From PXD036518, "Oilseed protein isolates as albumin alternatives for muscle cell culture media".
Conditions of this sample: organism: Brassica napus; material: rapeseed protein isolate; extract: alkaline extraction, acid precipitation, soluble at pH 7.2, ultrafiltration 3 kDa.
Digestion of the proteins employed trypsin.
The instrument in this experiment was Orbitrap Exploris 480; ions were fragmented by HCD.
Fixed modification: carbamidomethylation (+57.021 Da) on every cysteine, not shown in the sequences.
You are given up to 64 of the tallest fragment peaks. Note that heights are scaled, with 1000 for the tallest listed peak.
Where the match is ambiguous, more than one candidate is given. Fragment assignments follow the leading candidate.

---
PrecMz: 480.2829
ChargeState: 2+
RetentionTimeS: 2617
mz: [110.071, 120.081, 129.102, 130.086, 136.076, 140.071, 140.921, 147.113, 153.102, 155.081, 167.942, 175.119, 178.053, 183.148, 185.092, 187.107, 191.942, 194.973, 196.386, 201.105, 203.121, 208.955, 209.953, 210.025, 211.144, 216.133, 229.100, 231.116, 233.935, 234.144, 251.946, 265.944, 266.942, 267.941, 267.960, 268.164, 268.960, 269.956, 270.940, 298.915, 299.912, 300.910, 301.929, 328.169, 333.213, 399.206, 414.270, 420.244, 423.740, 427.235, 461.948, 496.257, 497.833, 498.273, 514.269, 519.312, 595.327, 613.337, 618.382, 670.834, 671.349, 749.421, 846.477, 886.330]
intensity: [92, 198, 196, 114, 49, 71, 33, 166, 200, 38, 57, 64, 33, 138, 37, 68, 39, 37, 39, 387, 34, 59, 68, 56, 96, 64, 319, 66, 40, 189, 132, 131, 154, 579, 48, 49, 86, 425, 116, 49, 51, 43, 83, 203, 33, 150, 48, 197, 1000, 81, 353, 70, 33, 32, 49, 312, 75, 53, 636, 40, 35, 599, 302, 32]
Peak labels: 129.102 is y1-H2O; 130.086 is y1-NH3; 147.113 is y1; 183.148 is a2; 187.107 is VS internal; 201.105 is PM-CO internal; 203.121 is MV-CO internal; 211.144 is b2; 216.133 is y2-H2O; 229.100 is PM internal; 231.116 is MV internal; 234.144 is y2; 328.169 is PMV internal; 333.213 is y3; 420.244 is y4; 423.740 is y8 2+; 427.235 is PMVV internal; 514.269 is PMVVS internal; 519.312 is y5; 613.337 is PMVVSV internal; 618.382 is y6; 749.421 is y7; 846.477 is y8
Interpretation: IPMVVSVSK
Confidence in the match: 99%
PTMs: none
Theoretical neutral mass: 958.5521 Da
Matched intensity: 57%